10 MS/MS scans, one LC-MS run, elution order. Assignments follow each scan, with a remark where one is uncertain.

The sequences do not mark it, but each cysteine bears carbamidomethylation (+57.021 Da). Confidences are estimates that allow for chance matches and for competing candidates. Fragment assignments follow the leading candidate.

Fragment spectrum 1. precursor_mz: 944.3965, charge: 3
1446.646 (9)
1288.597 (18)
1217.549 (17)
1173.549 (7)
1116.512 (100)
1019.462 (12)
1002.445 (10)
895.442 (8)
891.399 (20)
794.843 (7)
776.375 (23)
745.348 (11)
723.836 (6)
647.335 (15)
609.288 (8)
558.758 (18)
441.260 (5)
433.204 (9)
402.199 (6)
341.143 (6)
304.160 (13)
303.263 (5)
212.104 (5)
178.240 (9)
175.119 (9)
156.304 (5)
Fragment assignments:
y1 175.119
y2 304.160
y3 433.204
y5 647.335
y6 776.375
y7 891.399
y8 1019.462
y9 1116.512
y9(2+) 558.758
y10 1217.549
y10(2+) 609.288
y11 1288.597
y13 1446.646
y13(2+) 723.836
b4 402.199
b8 745.348
y8-17 1002.445
internal-PQD 341.143
Potential peptides:
#1 KSADAGSQKDS(+79.97)DDSAATPQDETIEER, 60%
#2 KSADAGSQKDSDDS(+79.97)AATPQDETIEER, 20%
#3 KSADAGS(+79.97)QKDSDDSAATPQDETIEER, 15%

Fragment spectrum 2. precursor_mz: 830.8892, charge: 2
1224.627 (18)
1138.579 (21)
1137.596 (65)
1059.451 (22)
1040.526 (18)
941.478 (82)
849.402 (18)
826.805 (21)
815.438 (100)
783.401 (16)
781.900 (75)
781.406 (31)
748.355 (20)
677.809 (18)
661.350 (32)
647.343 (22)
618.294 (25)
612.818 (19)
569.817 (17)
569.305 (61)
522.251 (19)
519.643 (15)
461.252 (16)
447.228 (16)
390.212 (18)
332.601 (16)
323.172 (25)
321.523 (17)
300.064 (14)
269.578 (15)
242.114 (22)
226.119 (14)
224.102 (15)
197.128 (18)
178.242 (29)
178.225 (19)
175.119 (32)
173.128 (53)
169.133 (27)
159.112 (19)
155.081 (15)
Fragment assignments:
y1 175.119
y3 390.212
y4 461.252
y6 647.343
y8 815.438
y12(2+) 618.294
b2 155.081
b3 242.114
y10-98 941.478
y12-98 1137.596
y12-98(2+) 569.305
y13-98 1224.627
y13-98(2+) 612.818
y14-98(2+) 661.350
b3-18 224.102
b9-98 748.355
prec-98(2+) 781.900
internal-PV-28 169.133
internal-PV 197.128
Potential peptides:
#1 GPSPSPVGS(+79.97)PASVAQSR, 99%
Theoretical neutral mass: 1659.7618 Da | Order not shown by the fragments: G1-P2, P4-S5, P6-S9, P10-A11, S12-V13, Q15-S16

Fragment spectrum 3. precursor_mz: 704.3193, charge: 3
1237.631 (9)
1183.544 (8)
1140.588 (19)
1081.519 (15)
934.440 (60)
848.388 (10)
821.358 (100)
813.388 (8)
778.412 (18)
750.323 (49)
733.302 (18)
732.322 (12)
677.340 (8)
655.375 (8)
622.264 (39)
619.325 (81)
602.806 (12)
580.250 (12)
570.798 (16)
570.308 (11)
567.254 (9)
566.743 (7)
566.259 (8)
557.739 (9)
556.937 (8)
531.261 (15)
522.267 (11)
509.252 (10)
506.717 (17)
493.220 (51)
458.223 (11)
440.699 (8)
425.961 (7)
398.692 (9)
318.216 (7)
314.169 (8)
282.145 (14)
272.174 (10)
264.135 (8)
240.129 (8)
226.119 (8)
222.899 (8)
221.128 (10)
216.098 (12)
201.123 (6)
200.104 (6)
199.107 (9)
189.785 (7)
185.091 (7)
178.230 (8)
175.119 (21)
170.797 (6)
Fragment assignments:
y1 175.119
y4 493.220
y5 622.264
y6 750.323
y7 821.358
y8 934.440
y9 1081.519
y6-18 732.322
y6-17 733.302
b5-98 570.308
b8-18(2+) 506.717
b9-18(2+) 580.250
internal-AQ 200.104
internal-NT 216.098
Potential peptides:
#1 RKTS(+79.97)DFNTFLAQEGCTR, 60%
#2 RKT(+79.97)SDFNTFLAQEGCTR, 30%
#3 RKTSDFNT(+79.97)FLAQEGCTR, 5%

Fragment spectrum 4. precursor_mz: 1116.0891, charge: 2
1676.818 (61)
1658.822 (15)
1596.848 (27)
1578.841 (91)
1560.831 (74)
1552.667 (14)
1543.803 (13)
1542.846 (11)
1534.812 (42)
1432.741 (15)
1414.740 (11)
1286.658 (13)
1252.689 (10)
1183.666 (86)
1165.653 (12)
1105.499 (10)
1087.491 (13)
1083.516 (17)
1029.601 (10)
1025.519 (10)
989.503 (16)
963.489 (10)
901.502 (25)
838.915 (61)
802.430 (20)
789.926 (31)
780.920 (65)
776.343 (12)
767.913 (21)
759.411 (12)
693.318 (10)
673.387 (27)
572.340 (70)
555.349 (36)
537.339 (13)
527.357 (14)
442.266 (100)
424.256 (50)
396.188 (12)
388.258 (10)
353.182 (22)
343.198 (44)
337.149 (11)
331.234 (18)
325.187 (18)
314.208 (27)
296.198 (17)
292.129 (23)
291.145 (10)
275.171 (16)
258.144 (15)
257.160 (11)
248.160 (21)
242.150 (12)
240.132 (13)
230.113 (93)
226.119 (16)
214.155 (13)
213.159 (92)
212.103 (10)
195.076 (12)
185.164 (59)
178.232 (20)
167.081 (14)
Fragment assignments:
y2 275.171
y3 388.258
y5 572.340
y6 673.387
y7 802.430
y8 901.502
y9 1029.601
y11 1183.666
y16 1676.818
y16(2+) 838.915
b2 213.159
b3 314.208
b4 442.266
b5 555.349
y2-18 257.160
y2-17 258.144
y11-18 1165.653
y12-98 1252.689
y16-98 1578.841
y16-18 1658.822
y16-98(2+) 789.926
b3-18 296.198
b4-18 424.256
b5-18 537.339
a2 185.164
a5 527.357
internal-TQ-18 212.103
internal-QI-28 214.155
internal-PGA 226.119
internal-TQ 230.113
internal-QI 242.150
internal-ITQ-18 325.187
internal-ITQ 343.198
Potential peptides:
#1 VITQIPGATS(+79.97)PGKVETPSLQK, 95%
Theoretical neutral mass: 2230.1610 Da | Order not shown by the fragments: V1-I2, P6-S10, P11-G12, P17-S18, Q20-K21

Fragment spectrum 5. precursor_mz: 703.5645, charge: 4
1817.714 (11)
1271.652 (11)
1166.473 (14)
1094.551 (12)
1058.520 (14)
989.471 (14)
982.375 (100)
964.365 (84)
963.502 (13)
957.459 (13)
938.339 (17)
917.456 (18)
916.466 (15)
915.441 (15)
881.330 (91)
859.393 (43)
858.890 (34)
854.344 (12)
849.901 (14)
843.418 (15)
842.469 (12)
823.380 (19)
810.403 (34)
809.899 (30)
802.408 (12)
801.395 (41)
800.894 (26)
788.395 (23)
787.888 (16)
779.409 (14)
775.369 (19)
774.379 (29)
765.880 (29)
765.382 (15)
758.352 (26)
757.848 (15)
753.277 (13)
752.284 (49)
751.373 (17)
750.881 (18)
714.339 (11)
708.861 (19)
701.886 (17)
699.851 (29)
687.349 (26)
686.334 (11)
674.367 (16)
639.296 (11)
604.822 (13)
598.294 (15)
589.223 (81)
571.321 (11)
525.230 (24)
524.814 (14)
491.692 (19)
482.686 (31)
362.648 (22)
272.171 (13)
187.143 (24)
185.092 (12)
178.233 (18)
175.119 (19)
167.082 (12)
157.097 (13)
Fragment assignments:
y8 957.459
y9 1058.520
y10(2+) 598.294
y12(2+) 714.339
y13(2+) 757.848
y14(2+) 823.380
y15(2+) 858.890
y16(2+) 915.441
b5 589.223
b6 752.284
b7 881.330
b8 982.375
b8(2+) 491.692
b10 1166.473
y13-98(2+) 708.861
y14-98(2+) 774.379
y15-98(2+) 809.899
b8-18 964.365
b8-18(2+) 482.686
y13(2+) M+1 758.352
y15-98(2+) M+1 810.403
y15(2+) M+1 859.393
Potential peptides:
#1 SRDDDYETIAMSTMHTDVSKTS(+79.97)LK, 40%
#2 SRDDDYETIAMSTMHTDVS(+79.97)KTSLK, 30%
#3 SRDDDYETIAMSTMHTDVSKT(+79.97)SLK, 15%
#4 SRDDDYETIAMSTMHT(+79.97)DVSKTSLK, 5%

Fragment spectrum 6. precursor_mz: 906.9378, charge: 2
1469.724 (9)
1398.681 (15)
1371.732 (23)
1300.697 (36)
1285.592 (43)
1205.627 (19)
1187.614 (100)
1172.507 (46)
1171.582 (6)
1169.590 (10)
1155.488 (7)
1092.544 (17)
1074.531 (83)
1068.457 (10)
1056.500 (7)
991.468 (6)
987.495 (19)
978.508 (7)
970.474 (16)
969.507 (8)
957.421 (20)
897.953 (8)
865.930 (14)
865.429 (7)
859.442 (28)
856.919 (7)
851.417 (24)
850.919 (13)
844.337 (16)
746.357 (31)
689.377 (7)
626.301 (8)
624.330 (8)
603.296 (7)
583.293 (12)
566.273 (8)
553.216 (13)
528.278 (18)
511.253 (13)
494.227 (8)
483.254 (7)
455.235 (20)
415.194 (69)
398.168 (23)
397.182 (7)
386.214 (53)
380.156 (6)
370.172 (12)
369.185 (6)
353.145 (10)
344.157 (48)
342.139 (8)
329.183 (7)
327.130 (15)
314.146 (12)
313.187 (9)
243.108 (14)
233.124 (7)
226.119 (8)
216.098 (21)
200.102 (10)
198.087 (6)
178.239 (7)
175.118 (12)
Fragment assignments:
y1 175.118
y3 386.214
y4 553.216
y6 844.337
y7 957.421
y9 1172.507
y10 1285.592
y11 1398.681
y12 1469.724
b2 216.098
b3 344.157
b4 415.194
b5 528.278
y3-17 369.185
y4-98 455.235
y5-98 583.293
y6-98 746.357
y7-98 859.442
y8-98 987.495
y8-17 1068.457
y9-98 1074.531
y9-17 1155.488
y10-98 1187.614
y11-98 1300.697
y12-98 1371.732
b2-18 198.087
b3-17 327.130
b4-18 397.182
b4-17 398.168
b5-17 511.253
b6-17 624.330
internal-QA 200.102
internal-NQ 243.108
internal-QAI 313.187
internal-NQA 314.146
internal-LSQ 329.183
Potential peptides:
#1 TNQAILSQLYQS(+79.97)PNR, 99%
Theoretical neutral mass: 1811.8567 Da | Order not shown by the fragments: T1-N2, S7-Q8, Y10-Q11, P13-N14

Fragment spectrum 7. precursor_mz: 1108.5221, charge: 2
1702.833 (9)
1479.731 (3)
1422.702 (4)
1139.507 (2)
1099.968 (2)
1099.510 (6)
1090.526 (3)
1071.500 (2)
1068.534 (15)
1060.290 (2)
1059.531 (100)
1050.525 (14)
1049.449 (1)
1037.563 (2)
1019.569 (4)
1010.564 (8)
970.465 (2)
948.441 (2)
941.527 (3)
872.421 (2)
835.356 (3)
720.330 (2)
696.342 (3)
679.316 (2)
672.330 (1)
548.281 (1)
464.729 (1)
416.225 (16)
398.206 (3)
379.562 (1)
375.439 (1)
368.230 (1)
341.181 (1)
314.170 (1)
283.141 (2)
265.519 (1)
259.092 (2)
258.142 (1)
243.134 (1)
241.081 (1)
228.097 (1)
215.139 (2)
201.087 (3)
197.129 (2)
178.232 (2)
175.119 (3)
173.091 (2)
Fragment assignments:
y1 175.119
y4 416.225
b2 228.097
b3 341.181
b4 398.206
b9 970.465
b10 1099.510
b13 1422.702
b14 1479.731
y8-98 696.342
y11-98 1019.569
b17-98 1702.833
a10 1071.500
prec-98(2+) 1059.531
internal-EA-28 173.091
internal-EA 201.087
internal-LGS 258.142
Potential peptides:
#1 (+42.01)-ANLGSEAEREPLLGPGS(+79.97)PGSR, 90%
Theoretical neutral mass: 2215.0270 Da | Order not shown by the fragments: A1-N2, S5-R9, P11-L13, P15-S17, P18-S20

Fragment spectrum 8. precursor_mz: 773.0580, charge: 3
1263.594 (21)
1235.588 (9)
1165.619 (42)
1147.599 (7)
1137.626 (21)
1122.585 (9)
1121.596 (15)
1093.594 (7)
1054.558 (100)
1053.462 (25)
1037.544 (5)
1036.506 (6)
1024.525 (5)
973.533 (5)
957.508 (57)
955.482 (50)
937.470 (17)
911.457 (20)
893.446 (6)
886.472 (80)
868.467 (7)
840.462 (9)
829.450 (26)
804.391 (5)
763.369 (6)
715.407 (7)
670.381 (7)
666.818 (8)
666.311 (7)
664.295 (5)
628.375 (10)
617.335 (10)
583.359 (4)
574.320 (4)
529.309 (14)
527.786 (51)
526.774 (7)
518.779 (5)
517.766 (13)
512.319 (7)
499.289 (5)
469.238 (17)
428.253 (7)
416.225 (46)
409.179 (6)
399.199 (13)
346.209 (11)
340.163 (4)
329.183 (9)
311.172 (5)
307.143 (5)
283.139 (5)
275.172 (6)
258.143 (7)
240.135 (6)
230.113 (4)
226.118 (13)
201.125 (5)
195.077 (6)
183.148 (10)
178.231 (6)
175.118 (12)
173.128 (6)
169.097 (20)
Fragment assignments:
y1 175.118
y4 416.225
y5 529.309
y6 628.375
y7 715.407
y9 829.450
y10 886.472
y11 957.508
y12 1054.558
y12(2+) 527.786
b4 512.319
b5 583.359
b6 670.381
b9 1053.462
b11 1263.594
y4-17 399.199
y10-18 868.467
y12-17 1037.544
y12-18(2+) 518.779
b8-98 840.462
b9-98 955.482
b10-98(2+) 526.774
b11-98 1165.619
internal-PA 169.097
internal-PAG 226.118
internal-PAGG 283.139
internal-PAGGG 340.163
Potential peptides:
#1 LRLEASTS(+79.97)DPLPAGGGSVLPGSR, 40%
#2 LRLEAST(+79.97)SDPLPAGGGSVLPGSR, 40%
#3 LRLEAS(+79.97)TSDPLPAGGGSVLPGSR, 15%

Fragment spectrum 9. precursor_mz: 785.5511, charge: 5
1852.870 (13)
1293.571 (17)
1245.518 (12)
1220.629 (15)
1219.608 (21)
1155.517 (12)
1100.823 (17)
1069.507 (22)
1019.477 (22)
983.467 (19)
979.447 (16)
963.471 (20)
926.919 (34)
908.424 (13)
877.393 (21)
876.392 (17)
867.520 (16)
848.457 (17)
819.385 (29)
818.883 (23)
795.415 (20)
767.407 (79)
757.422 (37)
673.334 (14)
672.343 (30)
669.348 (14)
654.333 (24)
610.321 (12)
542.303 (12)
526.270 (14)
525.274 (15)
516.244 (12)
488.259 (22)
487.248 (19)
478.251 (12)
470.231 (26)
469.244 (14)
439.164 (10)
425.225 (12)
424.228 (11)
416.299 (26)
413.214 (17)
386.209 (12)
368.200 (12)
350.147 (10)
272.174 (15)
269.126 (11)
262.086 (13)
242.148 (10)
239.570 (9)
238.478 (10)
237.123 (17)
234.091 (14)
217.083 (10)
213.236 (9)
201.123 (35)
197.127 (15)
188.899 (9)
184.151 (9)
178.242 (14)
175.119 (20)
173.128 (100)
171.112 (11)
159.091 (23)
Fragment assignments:
y1 175.119
y3 416.299
y6 848.457
y7 963.471
y10 1219.608
y10(2+) 610.321
y13(2+) 818.883
y14(2+) 876.392
y15(2+) 926.919
y16(2+) 983.467
y18(2+) 1069.507
b2 201.123
a2 173.128
imm W 159.091
y13(2+) M+1 819.385
Potential peptides:
#1 TVCTYWEDFHSCTVTALTDCQEGAKDMWDKLR, 90%
Theoretical neutral mass: 3922.7059 Da | Order not shown by the fragments: T1-V2, C3-V14, T15-A16, C20-E22, G23-K25, M27-D29, K30-L31

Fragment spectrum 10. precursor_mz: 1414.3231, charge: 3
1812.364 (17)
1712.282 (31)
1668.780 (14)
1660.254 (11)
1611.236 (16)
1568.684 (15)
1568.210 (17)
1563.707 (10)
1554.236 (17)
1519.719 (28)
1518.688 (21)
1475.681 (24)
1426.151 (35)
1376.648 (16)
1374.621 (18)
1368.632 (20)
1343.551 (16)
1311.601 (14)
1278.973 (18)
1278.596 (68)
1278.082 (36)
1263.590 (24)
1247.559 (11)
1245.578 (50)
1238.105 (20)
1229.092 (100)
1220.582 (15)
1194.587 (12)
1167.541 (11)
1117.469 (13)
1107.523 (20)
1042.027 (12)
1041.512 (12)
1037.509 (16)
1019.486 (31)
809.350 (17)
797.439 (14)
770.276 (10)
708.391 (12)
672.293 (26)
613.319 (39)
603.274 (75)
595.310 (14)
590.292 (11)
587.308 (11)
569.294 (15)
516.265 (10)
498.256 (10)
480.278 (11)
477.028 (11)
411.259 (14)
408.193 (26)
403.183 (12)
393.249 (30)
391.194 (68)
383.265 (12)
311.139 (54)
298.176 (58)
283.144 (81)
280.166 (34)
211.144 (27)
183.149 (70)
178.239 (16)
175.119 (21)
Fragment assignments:
y1 175.119
y3 391.194
y5 603.274
y6 770.276
y9 1117.469
y11 1343.551
y11(2+) 672.293
y21(2+) 1278.082
y33(3+) 1278.596
b2 311.139
b3 408.193
b11 1194.587
y7-98 809.350
y9-98 1019.486
y11-98 1245.578
y12-98 1374.621
y18-98(2+) 1041.512
y21-98(2+) 1229.092
y26-98(2+) 1518.688
b5-18 590.292
b15-18 1668.780
b24-17(2+) 1376.648
b27-17(2+) 1554.236
a2 283.144
internal-PI-28 183.149
internal-PI 211.144
internal-PIS-18 280.166
internal-PIS 298.176
internal-SLSD 403.183
internal-PISL 411.259
internal-PISLSD 613.319
Potential peptides:
#1 YFPISLSDLASVDYDPFMHLESLKEPEPLHS(+79.97)PDSER, 90%
Theoretical neutral mass: 4239.9388 Da | Order not shown by the fragments: Y1-F2, I4-S11, V12-D15, P16-E25, P26-E27, P28-H30, P32-D33, S34-E35

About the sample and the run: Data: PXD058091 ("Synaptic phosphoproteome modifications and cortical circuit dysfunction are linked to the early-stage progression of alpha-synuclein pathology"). Sample origin: Mus musculus. Cortex homogenized in ammonium bicarbonate with inhibitors, acetone precipitated, reduced/alkylated (iodoethanol), barocycler trypsin digestion, C18 desalting, PolyMAC phosphopeptide enrichment; nanoLC C18 160-min gradient, Orbitrap Fusion Lumos DDA HCD. Conditions of this sample: strain: C57; material: sensorimotor cortex homogenate; treatment: alpha-synuclein preformed fibrils; time: 3 months post-injection; extract: phosphopeptide enrichment (PolyMAC). Enzyme: trypsin. MS/MS on Orbitrap Fusion Lumos, fragmentation by HCD.